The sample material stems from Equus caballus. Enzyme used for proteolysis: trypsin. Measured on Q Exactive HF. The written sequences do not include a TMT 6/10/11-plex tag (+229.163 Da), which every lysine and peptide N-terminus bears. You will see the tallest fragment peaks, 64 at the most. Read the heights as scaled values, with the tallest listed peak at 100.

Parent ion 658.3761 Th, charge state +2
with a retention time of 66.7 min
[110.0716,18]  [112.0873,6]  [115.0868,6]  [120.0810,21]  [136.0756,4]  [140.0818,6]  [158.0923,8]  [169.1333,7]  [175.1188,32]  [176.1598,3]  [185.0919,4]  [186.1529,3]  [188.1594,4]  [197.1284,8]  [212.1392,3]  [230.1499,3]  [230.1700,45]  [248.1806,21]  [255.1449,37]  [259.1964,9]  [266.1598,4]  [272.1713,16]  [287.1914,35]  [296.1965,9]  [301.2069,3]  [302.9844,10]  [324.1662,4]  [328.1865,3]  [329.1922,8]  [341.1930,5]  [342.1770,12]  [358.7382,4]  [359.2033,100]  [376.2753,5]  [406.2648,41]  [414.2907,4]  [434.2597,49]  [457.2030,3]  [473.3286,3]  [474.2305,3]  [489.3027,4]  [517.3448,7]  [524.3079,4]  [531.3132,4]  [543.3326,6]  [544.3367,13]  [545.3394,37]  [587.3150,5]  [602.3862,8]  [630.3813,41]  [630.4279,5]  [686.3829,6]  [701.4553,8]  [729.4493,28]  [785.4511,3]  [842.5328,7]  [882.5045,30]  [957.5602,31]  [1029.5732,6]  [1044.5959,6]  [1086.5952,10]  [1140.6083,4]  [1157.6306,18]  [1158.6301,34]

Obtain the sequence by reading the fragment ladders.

The precursor has m/z 658.3761 and charge 2+, which gives a neutral mass of 1314.738 Da.

y series, reading in from the C-terminus, initial value water plus a proton (19.018):
y1 175.1188: +156.1010 = R
y2 272.1713: +97.0525 = P
y3 359.2033: +87.0320 = S
y4 474.2305: +115.0272 = D
y5 587.3150: +113.0845 = L/I
y6 686.3829: +99.0679 = V
y7 785.4511: +99.0682 = V
y8 882.5045: +97.0534 = P
y9 1029.5732: +147.0687 = F
The gap from the last y ion to the whole peptide (MH+) is 286.17, which corresponds to G with the terminal +229.16

With a proton (1.007) as the starting point, the b ladder from the N-terminus reads:
b1 287.1914: +286.1841 = G with the terminal +229.16
b2 434.2597: +147.0683 = F
b3 531.3132: +97.0535 = P
b4 630.3813: +99.0681 = V
b5 729.4493: +99.0680 = V
b6 842.5328: +113.0835 = L/I
b7 957.5602: +115.0274 = D
b8 1044.5959: +87.0357 = S
Going from the last b ion to the whole peptide (MH+ minus water): 253.14 = tentatively P + R, order unknown

Answer: the peptide is GFPVVLDSPR, with calculated mass 1314.750 Da. The mass differences alone cannot distinguish L from I.

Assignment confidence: 0.99
Fragment ions: 112.0873 immonium R-NH3, 120.0810 immonium F, 158.0923 y(1)-NH3+, 169.1333 internal-PV-CO, 175.1188 y(1)+, 185.0919 internal-SP, 197.1284 internal-PV, 230.1700 whole tag, 255.1449 y(2)-NH3+, 259.1964 a(1)+, 272.1713 y(2)+, 287.1914 b(1)+, 296.1965 internal-PVV, 328.1865 internal-VLD, 341.1930 y(3)-H2O+, 342.1770 y(3)-NH3+, 359.2033 y(3)+, 406.2648 a(2)+, 434.2597 b(2)+, 457.2030 y(4)-NH3+, 474.2305 y(4)+, 524.3079 internal-PVVLD, 531.3132 b(3)+, 587.3150 y(5)+, 602.3862 a(4)+, 630.3813 b(4)+, 686.3829 y(6)+, 701.4553 a(5)+, 729.4493 b(5)+, 785.4511 y(7)+, 842.5328 b(6)+, 882.5045 y(8)+, 957.5602 b(7)+, 1029.5732 y(9)+, 1044.5959 b(8)+